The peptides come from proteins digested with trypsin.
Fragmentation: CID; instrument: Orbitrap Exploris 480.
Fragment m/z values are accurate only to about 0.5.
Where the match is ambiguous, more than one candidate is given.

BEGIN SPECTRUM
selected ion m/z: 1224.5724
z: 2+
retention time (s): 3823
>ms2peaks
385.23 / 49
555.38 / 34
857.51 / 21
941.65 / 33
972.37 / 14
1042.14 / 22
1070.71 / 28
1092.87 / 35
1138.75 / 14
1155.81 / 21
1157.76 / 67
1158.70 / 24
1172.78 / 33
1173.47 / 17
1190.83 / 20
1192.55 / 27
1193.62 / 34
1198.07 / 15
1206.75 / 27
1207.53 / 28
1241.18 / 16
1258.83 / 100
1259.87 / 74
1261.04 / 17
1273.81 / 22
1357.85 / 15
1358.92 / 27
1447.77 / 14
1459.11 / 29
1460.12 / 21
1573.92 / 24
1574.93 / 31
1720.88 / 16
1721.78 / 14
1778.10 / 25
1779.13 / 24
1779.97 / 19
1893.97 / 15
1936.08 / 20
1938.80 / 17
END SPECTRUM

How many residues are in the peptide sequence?
22 amino acid residues.

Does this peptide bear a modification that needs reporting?
Modified: yes (oxidation on M4).

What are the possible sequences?
TYTM[+15.9949]GTGFDTVTSEEEQGIIPR [99%]

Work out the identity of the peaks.
385.23 y3
555.38 y5
941.65 y8
1070.71 y9
1157.76 y10
1258.83 y11
1357.85 y12
1459.11 y13
1573.92 y14
1720.88 y15
1778.10 y16
1936.08 y18
1042.14 y19^2+
1092.87 y20^2+
1190.83 b11
1893.97 b17
857.51 b8-H2O
972.37 b9-H2O
1172.78 b11-H2O
1273.81 b12-H2O
1158.70 y10 13C
1259.87 y11 13C
1460.12 y13 13C
1721.78 y15 13C
1779.13 y16 13C

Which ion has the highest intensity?
The peak at m/z 1258.83 is the ion y11, which here means the last 11 residues (TSEEEQGIIPR), charge 1+.

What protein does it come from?
Kinesin-like protein KIF21B (Kif21b, Q9QXL1), residues 94 to 115.

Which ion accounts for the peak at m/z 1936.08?
The ion at m/z 1936.08 is y18, corresponding to the last 18 residues (GTGFDTVTSEEEQGIIPR), charge 1+.

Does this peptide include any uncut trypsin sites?
The peptide contains none.